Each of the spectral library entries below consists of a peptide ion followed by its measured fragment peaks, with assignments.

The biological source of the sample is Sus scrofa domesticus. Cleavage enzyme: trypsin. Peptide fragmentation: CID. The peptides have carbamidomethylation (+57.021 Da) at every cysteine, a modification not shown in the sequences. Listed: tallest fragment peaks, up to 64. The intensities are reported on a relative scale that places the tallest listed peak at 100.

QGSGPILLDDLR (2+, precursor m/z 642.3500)
60.044/6 S immonium;
70.064/33 P immonium;
83.060/3;
84.043/17 Q-NH3 immonium;
86.096/18 L/I immonium;
88.039/3 D immonium;
101.070/8 a1;
113.071/3;
115.086/3;
120.079/4;
129.101/3;
136.073/5;
140.079/3;
141.066/4;
155.082/4 int GP;
158.090/7 a2;
168.076/10 b2-H2O;
169.060/10 b2-NH3;
175.118/15 y1;
183.148/26 int PI-CO;
186.087/22 b2;
211.143/5 int PI;
227.174/3 int IL;
238.082/7;
240.169/4;
255.109/6 b3-H2O;
256.093/9 b3-NH3;
267.112/3;
268.094/2;
268.166/3 int GPI;
271.177/4 y2-NH3;
273.118/6 b3;
288.203/90 y2;
294.115/3;
295.104/7;
312.130/10 b4-H2O;
313.113/20 b4-NH3;
327.203/6;
330.141/9 b4;
382.173/11;
403.231/16 y3;
410.168/14 b5-NH3;
477.245/5;
477.787/11 y8++;
495.257/41;
505.240/4;
506.301/3 y9++;
518.256/32 y4;
522.268/3 b6-H2O;
523.253/35 b6-NH3;
540.272/4 b6;
549.805/3 y10++;
624.343/5;
631.343/65 y5;
633.347/100 precursor-H2O++;
636.336/16 b7-NH3;
744.425/74 y6;
857.509/6 y7;
954.563/14 y8;
978.492/12 b10-H2O;
996.499/4 b10;
1011.583/15 y9;
1098.612/6 y10;
1155.642/6 y11
Chance of being right: 0.99